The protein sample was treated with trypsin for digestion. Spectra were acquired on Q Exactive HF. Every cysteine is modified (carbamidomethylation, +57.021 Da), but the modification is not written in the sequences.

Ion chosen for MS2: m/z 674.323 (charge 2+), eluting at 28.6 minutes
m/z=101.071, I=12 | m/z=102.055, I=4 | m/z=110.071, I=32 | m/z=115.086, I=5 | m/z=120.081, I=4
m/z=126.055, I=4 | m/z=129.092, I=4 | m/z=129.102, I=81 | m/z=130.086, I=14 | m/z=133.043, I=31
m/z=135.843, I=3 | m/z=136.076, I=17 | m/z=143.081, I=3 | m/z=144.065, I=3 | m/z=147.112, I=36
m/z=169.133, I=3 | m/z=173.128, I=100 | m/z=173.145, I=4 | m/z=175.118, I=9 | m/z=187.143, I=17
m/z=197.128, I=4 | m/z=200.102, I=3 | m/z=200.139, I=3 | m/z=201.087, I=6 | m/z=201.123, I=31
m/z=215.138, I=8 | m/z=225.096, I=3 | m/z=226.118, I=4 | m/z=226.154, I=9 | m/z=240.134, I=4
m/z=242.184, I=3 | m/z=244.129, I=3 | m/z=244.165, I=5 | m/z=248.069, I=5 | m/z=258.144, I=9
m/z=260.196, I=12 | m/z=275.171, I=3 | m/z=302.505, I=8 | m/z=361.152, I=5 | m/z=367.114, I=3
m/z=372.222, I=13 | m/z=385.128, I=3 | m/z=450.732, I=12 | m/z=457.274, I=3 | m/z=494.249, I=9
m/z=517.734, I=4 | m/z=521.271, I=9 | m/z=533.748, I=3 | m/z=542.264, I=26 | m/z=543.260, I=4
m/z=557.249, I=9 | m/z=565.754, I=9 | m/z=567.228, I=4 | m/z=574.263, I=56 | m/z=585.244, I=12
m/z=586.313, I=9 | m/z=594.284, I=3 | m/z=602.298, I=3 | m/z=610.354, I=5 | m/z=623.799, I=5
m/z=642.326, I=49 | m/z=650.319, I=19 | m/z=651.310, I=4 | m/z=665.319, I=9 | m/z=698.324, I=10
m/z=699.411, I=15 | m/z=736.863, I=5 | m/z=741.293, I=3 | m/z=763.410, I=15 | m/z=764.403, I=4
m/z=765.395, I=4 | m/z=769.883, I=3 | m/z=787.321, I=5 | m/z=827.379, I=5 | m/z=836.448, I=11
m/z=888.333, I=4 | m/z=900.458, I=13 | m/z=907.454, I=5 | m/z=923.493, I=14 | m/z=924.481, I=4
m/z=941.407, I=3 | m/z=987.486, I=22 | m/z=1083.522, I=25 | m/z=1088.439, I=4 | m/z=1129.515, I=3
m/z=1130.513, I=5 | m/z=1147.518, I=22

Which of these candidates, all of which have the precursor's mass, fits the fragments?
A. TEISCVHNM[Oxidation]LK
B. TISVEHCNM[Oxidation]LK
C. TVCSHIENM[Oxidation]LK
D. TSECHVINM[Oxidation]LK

Best fit: C
A count of matched b and y ions gives 7 for A, 8 for B, 17 for C and 7 for D.

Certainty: very strong
Identified fragments:
102.06	Imm-E
110.07	Imm-H
129.10	y1-H2O
130.09	y1-NH3
133.04	Imm-C(cam)
147.11	y1
173.13	a2
201.12	b2
225.10	SH internal
242.18	y2-H2O
248.07	CS internal
260.20	y2
361.15	b3
367.11	CSH-H2O internal
385.13	CSH internal
450.73	y7++
457.27	y4-CH4SO
494.25	y8++
521.27	y4
542.26	y9-CH4SO++
557.25	a5
565.75	y9-NH3++
567.23	b5-H2O
574.26	y9++
585.24	b5
623.80	y10++
642.33	p-CH4SO++
650.32	y5
665.32	p-H2O++
698.32	b6
900.46	y7
923.49	y8-CH4SO
941.41	b8
987.49	y8
1083.52	y9-CH4SO
1088.44	b9
1129.52	y9-H2O
1147.52	y9